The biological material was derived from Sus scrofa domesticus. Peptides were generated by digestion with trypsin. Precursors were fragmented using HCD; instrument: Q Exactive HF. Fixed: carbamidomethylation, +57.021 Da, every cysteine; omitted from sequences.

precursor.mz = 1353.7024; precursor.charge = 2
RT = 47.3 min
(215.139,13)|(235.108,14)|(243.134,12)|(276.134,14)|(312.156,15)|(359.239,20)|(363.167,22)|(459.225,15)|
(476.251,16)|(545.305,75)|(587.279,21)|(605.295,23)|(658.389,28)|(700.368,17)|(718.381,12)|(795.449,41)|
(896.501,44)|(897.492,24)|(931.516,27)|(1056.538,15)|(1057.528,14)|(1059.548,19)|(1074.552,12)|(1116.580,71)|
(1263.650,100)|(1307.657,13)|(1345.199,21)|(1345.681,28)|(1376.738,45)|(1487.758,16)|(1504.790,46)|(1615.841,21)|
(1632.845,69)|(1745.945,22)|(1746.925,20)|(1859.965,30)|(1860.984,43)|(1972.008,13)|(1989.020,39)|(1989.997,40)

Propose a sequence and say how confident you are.
- EISFQIENIQQIFGYTHIGEALR, 0.99

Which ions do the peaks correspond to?
- y3, 359.239
- y5, 545.305
- y6, 658.389
- y7, 795.449
- y8, 896.501
- y9, 1059.548
- y10, 1116.580
- y11, 1263.650
- y12, 1376.738
- y13, 1504.790
- y14, 1632.845
- y15, 1745.945
- y16, 1859.965
- y17, 1989.020
- b2, 243.134
- b5, 605.295
- b6, 718.381
- b9, 1074.552
- y13-NH3, 1487.758
- y14-NH3, 1615.841
- y17-NH3, 1972.008
- b3-H2O, 312.156
- b4-H2O, 459.225
- b5-H2O, 587.279
- b6-H2O, 700.368
- b9-H2O, 1056.538
- b9-NH3, 1057.528
- a2, 215.139
- precursor-NH3 2+, 1345.199
- SF internal, 235.108
- FQ internal, 276.134
- SFQ internal, 363.167
- ISFQ internal, 476.251
- y16 isotope, 1860.984

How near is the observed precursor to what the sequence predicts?
Compared with the calculated m/z (1353.6979), the error amounts to +3.3 ppm.